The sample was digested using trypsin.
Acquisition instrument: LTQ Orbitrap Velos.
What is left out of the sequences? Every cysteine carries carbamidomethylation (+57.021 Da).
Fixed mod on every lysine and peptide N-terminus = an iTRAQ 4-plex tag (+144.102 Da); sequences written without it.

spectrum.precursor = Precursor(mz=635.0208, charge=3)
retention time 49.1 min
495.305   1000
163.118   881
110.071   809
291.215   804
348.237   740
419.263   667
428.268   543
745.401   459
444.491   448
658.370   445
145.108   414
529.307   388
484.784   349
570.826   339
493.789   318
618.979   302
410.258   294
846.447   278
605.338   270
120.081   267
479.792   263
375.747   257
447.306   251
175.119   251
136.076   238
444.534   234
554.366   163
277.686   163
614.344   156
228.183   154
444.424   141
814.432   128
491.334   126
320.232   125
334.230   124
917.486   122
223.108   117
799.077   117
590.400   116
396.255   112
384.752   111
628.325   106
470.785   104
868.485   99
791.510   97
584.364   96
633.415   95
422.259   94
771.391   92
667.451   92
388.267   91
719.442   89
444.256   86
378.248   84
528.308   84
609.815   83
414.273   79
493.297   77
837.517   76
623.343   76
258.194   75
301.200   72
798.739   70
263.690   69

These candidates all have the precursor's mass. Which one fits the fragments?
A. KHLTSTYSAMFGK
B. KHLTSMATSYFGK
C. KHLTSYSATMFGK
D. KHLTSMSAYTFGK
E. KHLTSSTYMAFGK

B
In terms of matched b and y ions, the counts are 9 for A, 16 for B, 9 for C, 11 for D and 9 for E.

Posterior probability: 99%
Fragment matches: 110.071: imm H, 120.081: imm F, 136.076: imm Y, 145.108: whole tag, 277.686: b2^2, 291.215: y1, 334.230: b3^2, 348.237: y2, 375.747: b4-H2O^2, 384.752: b4^2, 419.263: b5-H2O^2, 428.268: b5^2, 484.784: b6-H2O^2, 493.789: b6^2, 495.305: y3, 529.307: b7^2, 554.366: b2, 570.826: b8-H2O^2, 614.344: b9-H2O^2, 623.343: b9^2, 658.370: y4, 667.451: b3, 745.401: y5, 837.517: b5-H2O, 846.447: y6, 917.486: y7